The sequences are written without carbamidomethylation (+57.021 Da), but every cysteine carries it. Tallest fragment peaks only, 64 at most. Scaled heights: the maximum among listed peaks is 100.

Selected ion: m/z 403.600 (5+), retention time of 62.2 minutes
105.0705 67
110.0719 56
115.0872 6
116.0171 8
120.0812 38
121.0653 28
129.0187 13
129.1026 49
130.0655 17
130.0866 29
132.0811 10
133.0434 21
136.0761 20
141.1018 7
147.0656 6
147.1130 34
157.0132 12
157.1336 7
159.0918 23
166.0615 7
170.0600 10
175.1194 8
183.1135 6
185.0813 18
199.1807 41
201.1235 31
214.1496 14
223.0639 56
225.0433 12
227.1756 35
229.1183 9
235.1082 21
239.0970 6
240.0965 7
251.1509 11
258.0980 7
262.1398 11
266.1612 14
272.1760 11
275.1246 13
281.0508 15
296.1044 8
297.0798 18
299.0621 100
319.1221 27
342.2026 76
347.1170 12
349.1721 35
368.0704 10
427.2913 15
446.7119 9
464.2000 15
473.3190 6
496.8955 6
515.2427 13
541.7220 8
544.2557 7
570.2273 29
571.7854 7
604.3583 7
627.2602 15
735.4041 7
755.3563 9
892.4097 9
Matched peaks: y1 +K 147.1130, y2 +D 262.1398, y3 +S 349.1721, y4 +N[+0.9840] 464.2000, y5 +Y 627.2602, y6 +K 755.3563, y7 +H 892.4097, y7++ 446.7119, y8++ +H 515.2427, y9++ +I 571.7854, y11+++ +CW 496.8955, b2 +LL 227.1756, b3 +D 342.2026, y1-H2O 129.1026, y1-NH3 130.0866, a2 199.1807, internal-HKYN[+0.9840] 544.2557, imm H 110.0719, imm C(cam) 133.0434, imm Y 136.0761, imm W 159.0918
Assignment: LLDIACWIHHKYN[+0.9840]SDK
Est. probability: 90%
Mods: deamidation on N13
Elemental formula: C91H136N24O26S
Intensity explained: 41%
Source protein: Cathepsin D (CTSD, P07339)
Taxon: Homo sapiens
Order taken from the database: I4-A5, C6-W7

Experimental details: The sample under study is from Homo sapiens. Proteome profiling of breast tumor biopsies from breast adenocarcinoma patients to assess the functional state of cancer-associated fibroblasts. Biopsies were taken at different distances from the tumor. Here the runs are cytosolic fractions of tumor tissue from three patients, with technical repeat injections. Sample conditions: material: breast tumor biopsy tissue; clinical group: breast adenocarcinoma. Proteins were subjected to digestion with trypsin. Precursor fragmentation: HCD.